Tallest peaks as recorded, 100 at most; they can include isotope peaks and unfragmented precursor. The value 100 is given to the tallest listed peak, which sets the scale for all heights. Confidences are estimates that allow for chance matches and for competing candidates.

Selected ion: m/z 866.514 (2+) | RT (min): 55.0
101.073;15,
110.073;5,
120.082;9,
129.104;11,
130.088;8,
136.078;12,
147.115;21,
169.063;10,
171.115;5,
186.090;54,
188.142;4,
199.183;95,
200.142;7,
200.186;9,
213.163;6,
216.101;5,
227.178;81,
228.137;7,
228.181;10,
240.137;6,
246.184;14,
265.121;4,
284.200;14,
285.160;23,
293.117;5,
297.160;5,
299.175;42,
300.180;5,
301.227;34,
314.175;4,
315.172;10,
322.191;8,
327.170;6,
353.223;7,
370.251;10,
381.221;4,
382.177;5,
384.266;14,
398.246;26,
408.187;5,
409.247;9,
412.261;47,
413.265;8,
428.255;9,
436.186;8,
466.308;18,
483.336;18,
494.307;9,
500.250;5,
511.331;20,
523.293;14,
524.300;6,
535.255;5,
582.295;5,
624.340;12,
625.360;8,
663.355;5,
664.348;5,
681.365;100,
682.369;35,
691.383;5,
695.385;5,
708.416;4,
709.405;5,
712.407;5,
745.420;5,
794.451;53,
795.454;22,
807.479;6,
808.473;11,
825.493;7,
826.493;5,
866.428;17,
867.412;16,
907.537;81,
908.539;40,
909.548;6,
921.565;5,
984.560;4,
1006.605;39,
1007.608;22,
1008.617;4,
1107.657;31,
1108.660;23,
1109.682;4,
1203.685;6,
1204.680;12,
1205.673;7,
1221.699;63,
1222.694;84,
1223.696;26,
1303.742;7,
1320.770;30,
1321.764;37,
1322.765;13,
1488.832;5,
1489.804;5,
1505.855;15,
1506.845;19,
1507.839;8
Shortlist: {"LLGQVNTVLIGTNYVK": "99%"}
Mods: none; Calculated mass: 1730.9931 Da; Bonds covered: 14 of 15; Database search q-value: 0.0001; From protein: Short chain dehydrogenase (RAK27_00845, A0AAW9K4E1); Position in protein: 88-103; Observed mass: 1731.013 Da; Order taken from the database: none
Fragment ions:
| m/z | ion |
|---|---|
| 681.365 | y6 |
| 199.183 | a2 |
| 1222.694 | y11 isotope |
| 227.178 | b2 |
| 907.537 | y8 |
| 1221.699 | y11 |
| 186.090 | int. GQ |
| 794.451 | y7 |
| 412.261 | b4 |
| 299.175 | int. LGQ |
| 908.539 | y8 isotope |
| 1006.605 | y9 |
| 1321.764 | y12 isotope |
| 682.369 | y6 isotope |
| 1107.657 | y10 |
| 1320.770 | y12 |
| 398.246 | int. LGQV |
| 1223.696 | y11 2nd isotope |
| 285.160 | int. GQV |
| 1108.660 | y10 isotope |
| 1007.608 | y9 isotope |
| 795.454 | y7 isotope |
| 147.115 | y1 |
| 511.331 | b5 |
| 483.336 | a5 |
| 1505.855 | y14 |
| 101.073 | immonium Q |
| 523.293 | y4 |
| 246.184 | y2 |
| 284.200 | b3 |
| 384.266 | a4 |
| 1322.765 | y12 2nd isotope |
| 624.340 | y5 |
| 136.078 | immonium Y |
| 1204.680 | y11-NH3 |
| 129.104 | y1-H2O |
| 808.473 | b8-NH3 |
| 315.172 | int. VNT |
| 228.181 | b2 isotope |
| 494.307 | b5-NH3 |
| 200.186 | a2 isotope |
| 428.255 | int. NTVL |
| 409.247 | y3 |
| 413.265 | b4 isotope |
| 130.088 | y1-NH3 |
| 436.186 | int. GTNY |
| 1205.673 | y11-NH3 isotope |
| 228.137 | int. QV |
| 1303.742 | y12-NH3 |
| 825.493 | b8 |
| 200.142 | int. QV-CO |
| 909.548 | y8 2nd isotope |
| 807.479 | b8-H2O |
| 1203.685 | y11-H2O |
| 213.163 | int. VL |
| 524.300 | y4 isotope |
| 297.160 | int. VNT-H2O |
| 300.180 | int. LGQ isotope |
| 216.101 | int. NT |
| 826.493 | b8 isotope |
| 171.115 | int. LG |
| 663.355 | y6-H2O |
| 1488.832 | y14-NH3 |
| 708.416 | b7-H2O |
| 1008.617 | y9 2nd isotope |

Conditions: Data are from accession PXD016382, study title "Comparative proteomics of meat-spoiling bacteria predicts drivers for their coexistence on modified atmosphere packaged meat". Sample conditions: material: bacterial cells; medium: meat simulation medium; time: exponential growth phase. Proteins were digested with trypsin. Instrument: Q Exactive HF-X, HCD.